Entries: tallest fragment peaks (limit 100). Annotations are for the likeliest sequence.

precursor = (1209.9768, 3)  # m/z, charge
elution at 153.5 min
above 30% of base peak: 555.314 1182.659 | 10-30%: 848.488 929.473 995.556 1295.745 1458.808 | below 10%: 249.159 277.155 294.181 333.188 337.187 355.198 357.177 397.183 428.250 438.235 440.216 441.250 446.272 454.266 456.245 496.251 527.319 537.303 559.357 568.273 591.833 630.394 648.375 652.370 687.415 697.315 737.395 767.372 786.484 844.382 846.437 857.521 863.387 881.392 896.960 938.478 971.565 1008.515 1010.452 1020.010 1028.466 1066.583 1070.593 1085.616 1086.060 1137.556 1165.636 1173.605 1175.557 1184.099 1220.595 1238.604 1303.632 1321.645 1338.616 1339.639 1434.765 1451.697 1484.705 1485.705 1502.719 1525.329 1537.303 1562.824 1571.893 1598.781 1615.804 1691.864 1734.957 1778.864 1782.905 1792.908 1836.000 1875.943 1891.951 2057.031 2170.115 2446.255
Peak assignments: 333.188 (y3), 446.272 (y4), 559.357 (y5), 630.394 (y6), 687.415 (y7), 786.484 (y8), 857.521 (y9), 971.565 (y10), 1085.616 (y11), 1182.659 (y12), 591.833 (y12 2+), 1295.745 (y13), 648.375 (y13 2+), 1458.808 (y14), 1571.893 (y15), 1734.957 (y16), 1836.000 (y17), 1537.303 (y28 2+), 357.177 (b4), 456.245 (b5), 555.314 (b6), 652.370 (b7), 848.488 (b9), 995.556 (b10), 1434.765 (b14), 1562.824 (b15), 1691.864 (b16), 1792.908 (b17), 2057.031 (b19), 2170.115 (b20), 2446.255 (b22), 1165.636 (y12-NH3), 438.235 (b5-H2O), 537.303 (b6-H2O), 1875.943 (b18-H2O), 428.250 (a5), 527.319 (a6), 249.159 (internal-YL-CO), 277.155 (internal-YL), 294.181 (internal-VPP), 355.198 (internal-PASV), 397.183 (internal-PNNA), 440.216 (internal-YLY), 441.250 (internal-PPVF), 454.266 (internal-PASVV), 496.251 (internal-PNNAV), 568.273 (internal-PNDLQ), 697.315 (internal-PNDLQE)
Candidate peptides: {"TPASVVPPVFPNDLQETTYLYIPNNAVGAIIGTR": "98%"}
PTMs: none
Molecular formula: C166H259N41O50
Monoisotopic mass: 3626.8984 Da
Precursor mass error: +2.8 ppm
Matched intensity: 76%
Organism: Drosophila melanogaster
Neutral mass: 3626.909 Da
Residues whose order the peaks leave open: T1-S4, P8-V9, P11-L14, G32-R34

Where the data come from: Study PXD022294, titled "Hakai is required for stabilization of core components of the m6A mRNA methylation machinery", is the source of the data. Material from Drosophila melanogaster was analysed. Recorded for this sample: strain: S2R+; material: cells; silac mix: Hakai knockdown (heavy) vs lacZ control knockdown (light), forward. Digestion protease: trypsin. Fragmentation was carried out by HCD, with Q Exactive Plus as the instrument.